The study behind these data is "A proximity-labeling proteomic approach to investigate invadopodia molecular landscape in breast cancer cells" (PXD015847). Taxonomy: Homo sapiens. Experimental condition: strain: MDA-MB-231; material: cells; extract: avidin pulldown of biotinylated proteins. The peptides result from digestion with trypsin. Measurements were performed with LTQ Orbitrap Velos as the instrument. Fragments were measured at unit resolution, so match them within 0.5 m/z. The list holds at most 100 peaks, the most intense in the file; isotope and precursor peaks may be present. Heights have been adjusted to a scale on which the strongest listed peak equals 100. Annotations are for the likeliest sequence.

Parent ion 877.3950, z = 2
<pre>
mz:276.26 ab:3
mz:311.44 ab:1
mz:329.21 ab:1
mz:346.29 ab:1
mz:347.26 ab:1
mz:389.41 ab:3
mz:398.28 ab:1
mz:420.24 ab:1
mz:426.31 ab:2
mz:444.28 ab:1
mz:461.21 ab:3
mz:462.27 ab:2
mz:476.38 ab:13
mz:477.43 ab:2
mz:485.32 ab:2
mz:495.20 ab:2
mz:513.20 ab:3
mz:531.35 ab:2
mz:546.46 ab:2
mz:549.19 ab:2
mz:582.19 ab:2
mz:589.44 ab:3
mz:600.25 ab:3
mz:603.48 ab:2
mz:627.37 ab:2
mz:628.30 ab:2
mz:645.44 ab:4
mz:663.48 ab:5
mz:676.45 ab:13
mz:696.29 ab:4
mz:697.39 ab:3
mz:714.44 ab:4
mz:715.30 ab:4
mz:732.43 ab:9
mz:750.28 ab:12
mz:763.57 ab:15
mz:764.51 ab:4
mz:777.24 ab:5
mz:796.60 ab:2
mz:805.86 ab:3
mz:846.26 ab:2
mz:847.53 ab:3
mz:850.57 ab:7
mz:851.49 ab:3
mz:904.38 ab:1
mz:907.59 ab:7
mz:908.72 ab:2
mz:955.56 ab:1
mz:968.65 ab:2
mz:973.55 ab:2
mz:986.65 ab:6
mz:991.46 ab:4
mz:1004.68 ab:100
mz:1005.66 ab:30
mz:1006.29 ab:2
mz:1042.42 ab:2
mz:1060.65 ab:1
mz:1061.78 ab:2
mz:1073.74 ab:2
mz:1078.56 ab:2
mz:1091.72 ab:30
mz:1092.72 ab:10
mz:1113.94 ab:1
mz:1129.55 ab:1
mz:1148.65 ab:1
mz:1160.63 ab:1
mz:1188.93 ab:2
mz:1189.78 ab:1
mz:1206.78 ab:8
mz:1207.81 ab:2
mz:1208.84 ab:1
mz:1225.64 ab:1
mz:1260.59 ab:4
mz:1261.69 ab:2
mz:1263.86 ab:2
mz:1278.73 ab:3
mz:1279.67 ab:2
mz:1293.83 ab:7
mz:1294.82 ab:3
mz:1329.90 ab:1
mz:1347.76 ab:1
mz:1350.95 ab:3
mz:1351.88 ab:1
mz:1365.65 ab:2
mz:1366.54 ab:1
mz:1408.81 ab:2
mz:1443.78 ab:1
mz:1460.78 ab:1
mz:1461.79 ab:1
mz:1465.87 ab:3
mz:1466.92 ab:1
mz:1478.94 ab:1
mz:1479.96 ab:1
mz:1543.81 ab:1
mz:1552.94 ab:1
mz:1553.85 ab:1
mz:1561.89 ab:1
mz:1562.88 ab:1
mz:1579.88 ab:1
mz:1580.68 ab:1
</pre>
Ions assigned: y2 +TR 276.26 | y3 +L 389.41 | y4 +S 476.38 | y5 +L 589.44 | y6 +S 676.45 | y7 +S 763.57 | y8 +S 850.57 | y9 +G 907.59 | y10 +P 1004.68 | y11 +S 1091.72 | y12 +D 1206.78 | y13 +S 1293.83 | y14 +D 1408.81 | y15 +G 1465.87 | b5 461.21 | b8 +SDS 750.28 | b9 +P 847.53 | b11 +GS 991.46 | b12 +S 1078.56 | b14 +SL 1278.73 | b15 +S 1365.65 | y10-H2O 986.65 | b7-H2O 645.44 | b8-H2O 732.43 | b14-H2O 1260.59 | y4 13C 477.43 | y7 13C 764.51 | y8 13C 851.49 | y9 13C 908.72 | y10 13C 1005.66 | y11 13C 1092.72 | y12 13C 1207.81 | b14-H2O 13C 1261.69 | b14 13C 1279.67 | y13 13C 1294.82 | b15 13C 1366.54 | y15 13C 1466.92
Top hit: (cam)-GSSGDSDSPGSSSLSLTR
P(correct): 60%
Could also be: GSSGD(cam)SDSPGSSSLSLTR, 5%
The doubt is over which residue is modified.